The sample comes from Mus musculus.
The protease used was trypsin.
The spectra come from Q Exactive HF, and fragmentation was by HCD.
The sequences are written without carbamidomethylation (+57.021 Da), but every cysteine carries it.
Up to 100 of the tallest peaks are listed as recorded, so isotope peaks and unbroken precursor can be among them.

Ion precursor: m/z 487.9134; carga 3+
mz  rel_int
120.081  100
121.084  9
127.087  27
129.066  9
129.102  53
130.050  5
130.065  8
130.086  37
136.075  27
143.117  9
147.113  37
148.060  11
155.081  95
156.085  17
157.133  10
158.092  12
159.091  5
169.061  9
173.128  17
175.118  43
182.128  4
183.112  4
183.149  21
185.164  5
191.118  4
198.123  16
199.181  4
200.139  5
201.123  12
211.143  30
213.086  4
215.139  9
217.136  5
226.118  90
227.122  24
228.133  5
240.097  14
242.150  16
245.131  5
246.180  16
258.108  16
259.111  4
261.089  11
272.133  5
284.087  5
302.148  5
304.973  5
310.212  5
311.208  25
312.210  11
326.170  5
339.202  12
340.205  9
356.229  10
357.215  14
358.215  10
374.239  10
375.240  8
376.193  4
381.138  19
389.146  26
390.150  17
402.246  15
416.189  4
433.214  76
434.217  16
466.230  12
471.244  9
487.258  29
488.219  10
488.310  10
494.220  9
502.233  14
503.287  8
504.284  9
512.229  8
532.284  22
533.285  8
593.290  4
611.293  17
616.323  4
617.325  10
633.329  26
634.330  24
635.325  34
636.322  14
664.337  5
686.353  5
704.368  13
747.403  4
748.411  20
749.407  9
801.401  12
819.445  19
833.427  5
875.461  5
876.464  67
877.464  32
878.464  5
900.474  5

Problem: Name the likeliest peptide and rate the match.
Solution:
1) EGDPLVFATVGSNR (secure, 99%)

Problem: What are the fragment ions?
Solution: 175.12 y1; 376.19 y3; 433.21 y4; 532.28 y5; 633.33 y6; 704.37 y7; 512.23 b5; 158.09 y1-NH3; 272.13 y2-NH3; 416.19 y4-NH3; 686.35 y7-H2O; 833.43 y8-H2O; 169.06 b2-H2O; 284.09 b3-H2O; 381.14 b4-H2O; 494.22 b5-H2O; 593.29 b6-H2O; 310.21 int PLV; 326.17 int DPL; 120.08 imm(F); 121.08 imm(F) isotope; 434.22 y4 isotope; 533.29 y5 isotope